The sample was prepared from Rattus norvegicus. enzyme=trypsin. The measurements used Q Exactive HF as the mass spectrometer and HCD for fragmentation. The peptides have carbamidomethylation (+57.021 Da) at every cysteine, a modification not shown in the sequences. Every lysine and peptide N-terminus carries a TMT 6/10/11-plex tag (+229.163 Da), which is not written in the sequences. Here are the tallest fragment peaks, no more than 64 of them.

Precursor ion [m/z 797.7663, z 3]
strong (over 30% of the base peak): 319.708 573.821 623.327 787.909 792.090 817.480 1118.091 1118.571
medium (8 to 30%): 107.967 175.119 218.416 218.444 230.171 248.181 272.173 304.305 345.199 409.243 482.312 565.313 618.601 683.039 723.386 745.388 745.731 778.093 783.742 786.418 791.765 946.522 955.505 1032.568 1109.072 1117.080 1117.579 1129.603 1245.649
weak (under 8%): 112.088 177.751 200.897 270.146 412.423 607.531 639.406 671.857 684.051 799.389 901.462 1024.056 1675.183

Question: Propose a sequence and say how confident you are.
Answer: DKDEGAGNPPNAERPLPR, confident, 99%

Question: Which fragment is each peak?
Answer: 175.119 (y1), 272.173 (y2), 482.312 (y4), 319.708 (y5^2+), 573.821 (y10^2+), 723.386 (y14^2+), 787.909 (y15^2+), 1024.056 (y17^2+), 683.039 (y17^3+), 345.199 (b1), 817.480 (b3), 409.243 (b3^2+), 946.522 (b4), 1245.649 (b8), 623.327 (b8^2+), 671.857 (b9^2+), 955.505 (b14^2+), 1109.072 (b17^2+), 1032.568 (y9-NH3), 1129.603 (y10-NH3), 565.313 (y10-NH3^2+), 791.765 (parent-H2O^3+), 792.090 (parent-NH3^3+), 112.088 (imm(R-NH3)), 230.171 (intact tag)